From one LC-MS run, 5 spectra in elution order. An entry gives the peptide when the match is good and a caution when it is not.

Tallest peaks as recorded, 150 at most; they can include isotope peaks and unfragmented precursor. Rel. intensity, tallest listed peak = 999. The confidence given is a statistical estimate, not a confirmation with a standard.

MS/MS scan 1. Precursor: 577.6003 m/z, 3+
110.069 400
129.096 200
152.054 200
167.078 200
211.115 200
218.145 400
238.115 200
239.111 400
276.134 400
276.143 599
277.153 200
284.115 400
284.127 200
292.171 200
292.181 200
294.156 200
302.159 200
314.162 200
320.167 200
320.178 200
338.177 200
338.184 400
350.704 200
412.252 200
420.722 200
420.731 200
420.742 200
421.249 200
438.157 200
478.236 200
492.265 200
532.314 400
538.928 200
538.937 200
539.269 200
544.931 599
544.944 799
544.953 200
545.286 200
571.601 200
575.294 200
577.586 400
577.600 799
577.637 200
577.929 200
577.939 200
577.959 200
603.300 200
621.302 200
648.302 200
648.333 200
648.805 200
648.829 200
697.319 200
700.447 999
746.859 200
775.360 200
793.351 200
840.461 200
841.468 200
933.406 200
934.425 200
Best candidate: HTVPGEGDAS[Phospho]PADKAAK
Reliability: 90%
Other candidates: n/a
Chemical formula: C69H112N21O29P
Precursor mass error: +6.8 ppm
Protein: DEK-C domain-containing protein (CHLRE_12g513150v5, A8JH97)
Organism: Chlamydomonas reinhardtii
Residues whose order the peaks leave open: H1-V3, P4-E6, G7-D8, A9-S10, P11-A12, D13-K17
Identified fragments: 544.944 [prec-H3PO4^3+], 577.600 [prec^3+], 338.184 [b3], 532.314 [y5], 284.127 [internal-PGE], 350.704 [y7^2+], 420.731 [y9-H3PO4^2+], 571.601 [prec-H2O^3+], 577.939 [prec^3+ M+1], 621.302 [b6], 793.351 [b8], 840.461 [y9-H3PO4], 841.468 [y9-H3PO4 M+1], 933.406 [b10-H3PO4]

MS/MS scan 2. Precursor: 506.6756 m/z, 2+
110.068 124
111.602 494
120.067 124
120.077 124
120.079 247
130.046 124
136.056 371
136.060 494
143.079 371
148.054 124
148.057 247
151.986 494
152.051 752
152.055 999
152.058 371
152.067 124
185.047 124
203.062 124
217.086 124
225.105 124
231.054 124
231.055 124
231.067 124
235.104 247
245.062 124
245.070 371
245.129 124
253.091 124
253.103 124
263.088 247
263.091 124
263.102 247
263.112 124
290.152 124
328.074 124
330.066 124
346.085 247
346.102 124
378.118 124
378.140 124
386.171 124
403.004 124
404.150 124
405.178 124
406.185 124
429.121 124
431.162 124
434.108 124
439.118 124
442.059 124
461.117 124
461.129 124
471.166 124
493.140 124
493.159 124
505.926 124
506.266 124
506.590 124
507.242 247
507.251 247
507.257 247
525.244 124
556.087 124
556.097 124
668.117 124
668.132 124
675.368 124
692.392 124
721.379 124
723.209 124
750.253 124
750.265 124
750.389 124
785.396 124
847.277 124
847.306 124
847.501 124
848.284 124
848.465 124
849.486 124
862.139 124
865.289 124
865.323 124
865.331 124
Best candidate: AAFDDDDDE
Reliability: 90%
Other candidates: n/a
Chemical formula: C40H53N9O22
Precursor mass error: +6.1 ppm
Protein: MEKHLA domain-containing protein (CHLRE_03g186000v5, A0A2K3DY23)
Organism: Chlamydomonas reinhardtii
Residues whose order the peaks leave open: none
Identified fragments: 143.079 [b2], 120.079 [Imm-F], 263.088 [y2], 290.152 [b3], 378.118 [y3], 405.178 [b4], 493.140 [y4], 723.209 [y6], 750.253 [b7], 847.277 [b8-H2O], 848.284 [b8-H2O M+1], 865.289 [b8]

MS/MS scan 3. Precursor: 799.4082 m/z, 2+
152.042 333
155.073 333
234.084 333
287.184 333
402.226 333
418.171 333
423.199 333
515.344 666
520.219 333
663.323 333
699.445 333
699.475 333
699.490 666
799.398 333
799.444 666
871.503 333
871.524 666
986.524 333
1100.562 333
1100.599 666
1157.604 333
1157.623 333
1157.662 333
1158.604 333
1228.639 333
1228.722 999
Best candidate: GGTGPAGGGDGDLALQVR
Reliability: 90%
Other candidates: n/a
Chemical formula: C65H108N22O25
Precursor mass error: +10.2 ppm
Protein: Uncharacterized protein (CHLRE_06g307250v5, A0A2K3DRE9)
Organism: Chlamydomonas reinhardtii
Residues whose order the peaks leave open: G1-P5, G11-D12, L13-R18
Identified fragments: 423.199 [b6-H2O], 699.445 [y6], 799.398 [prec^2+], 871.503 [y8], 986.524 [y9], 1100.562 [y11], 1157.604 [y12], 1158.604 [y12 M+1], 1228.639 [y13]

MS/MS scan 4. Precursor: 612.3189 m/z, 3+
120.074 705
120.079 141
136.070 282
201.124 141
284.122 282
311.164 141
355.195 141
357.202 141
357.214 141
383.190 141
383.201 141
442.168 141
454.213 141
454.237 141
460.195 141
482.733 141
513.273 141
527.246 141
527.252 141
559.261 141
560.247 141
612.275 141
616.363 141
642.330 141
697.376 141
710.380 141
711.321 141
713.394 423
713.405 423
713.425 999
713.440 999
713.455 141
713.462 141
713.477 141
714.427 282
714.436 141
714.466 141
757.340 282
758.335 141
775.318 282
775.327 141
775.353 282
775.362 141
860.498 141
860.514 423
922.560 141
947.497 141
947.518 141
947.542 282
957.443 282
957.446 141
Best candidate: M[Oxidation]TPNVTDISFPADVALK
Reliability: 90%
Other candidates: n/a
Chemical formula: C81H131N19O27S
Precursor mass error: +9.0 ppm
Protein: dihydropyrimidine dehydrogenase (NADP(+)) (CHLRE_13g578750v5, A0A2K3D064)
Organism: Chlamydomonas reinhardtii
Residues whose order the peaks leave open: M1-N4, T6-D7, A12-K17
Identified fragments: 713.425 [y7], 957.443 [b9-H2O], 120.079 [Imm-F], 357.214 [y7^2+], 442.168 [b4-H2O], 460.195 [b4], 527.246 [internal-PNVTD], 559.261 [b5], 616.363 [y6], 775.327 [b7], 860.498 [y8], 947.518 [y9]

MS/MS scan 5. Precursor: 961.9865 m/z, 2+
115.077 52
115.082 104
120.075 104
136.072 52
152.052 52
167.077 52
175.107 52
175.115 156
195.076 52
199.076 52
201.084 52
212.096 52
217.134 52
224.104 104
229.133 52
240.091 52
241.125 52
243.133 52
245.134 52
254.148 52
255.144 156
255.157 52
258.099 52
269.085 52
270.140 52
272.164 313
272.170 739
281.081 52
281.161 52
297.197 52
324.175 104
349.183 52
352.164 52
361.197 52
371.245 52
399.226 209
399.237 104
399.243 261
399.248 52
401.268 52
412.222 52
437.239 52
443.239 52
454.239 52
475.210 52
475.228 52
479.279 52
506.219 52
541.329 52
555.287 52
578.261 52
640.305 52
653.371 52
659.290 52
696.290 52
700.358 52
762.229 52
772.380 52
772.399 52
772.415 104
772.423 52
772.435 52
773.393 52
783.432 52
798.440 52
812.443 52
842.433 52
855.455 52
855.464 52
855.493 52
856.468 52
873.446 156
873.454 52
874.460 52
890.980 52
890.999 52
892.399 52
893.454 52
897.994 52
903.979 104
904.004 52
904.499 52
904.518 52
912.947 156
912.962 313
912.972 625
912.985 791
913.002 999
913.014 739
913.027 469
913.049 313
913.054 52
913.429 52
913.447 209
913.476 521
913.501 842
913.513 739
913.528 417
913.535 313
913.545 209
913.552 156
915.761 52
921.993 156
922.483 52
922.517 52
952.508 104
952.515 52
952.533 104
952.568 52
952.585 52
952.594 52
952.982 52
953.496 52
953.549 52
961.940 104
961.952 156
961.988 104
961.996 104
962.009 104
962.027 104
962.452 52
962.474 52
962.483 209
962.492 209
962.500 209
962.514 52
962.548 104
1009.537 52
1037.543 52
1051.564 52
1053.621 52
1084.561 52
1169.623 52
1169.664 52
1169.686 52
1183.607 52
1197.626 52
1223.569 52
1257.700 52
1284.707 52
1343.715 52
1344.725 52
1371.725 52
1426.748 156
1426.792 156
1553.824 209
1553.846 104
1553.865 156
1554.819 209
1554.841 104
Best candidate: [Acetyl]-SLRPFETPGGLSSLS[Phospho]PR
Reliability: 80%
Other candidates: [Acetyl]-SLRPFETPGGLSS[Phospho]LSPR (prob. 5%)
Protein: SF-assemblin (Q39618)
Organism: Chlamydomonas reinhardtii
Identified fragments, taking the likeliest candidate: 912.985 [prec-H3PO4^2+], 272.170 [y2], 255.144 [y2-NH3], 873.446 [b7], 1426.748 [y14-H3PO4], 399.237 [b3], 952.533 [y10-H3PO4], 243.133 [b2], 371.245 [a3], 412.222 [internal-PGGLS], 772.399 [b6], 798.440 [y8-H3PO4], 855.464 [y9-H3PO4], 856.468 [y9-H3PO4 M+1], 952.982 [prec-H2O^2+], 1084.561 [b10], 1169.623 [a11], 1197.626 [b11]

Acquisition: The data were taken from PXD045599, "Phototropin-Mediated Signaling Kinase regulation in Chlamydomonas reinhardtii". Source organism: Chlamydomonas reinhardtii. Digestion was done with trypsin. Measured on TripleTOF 5600.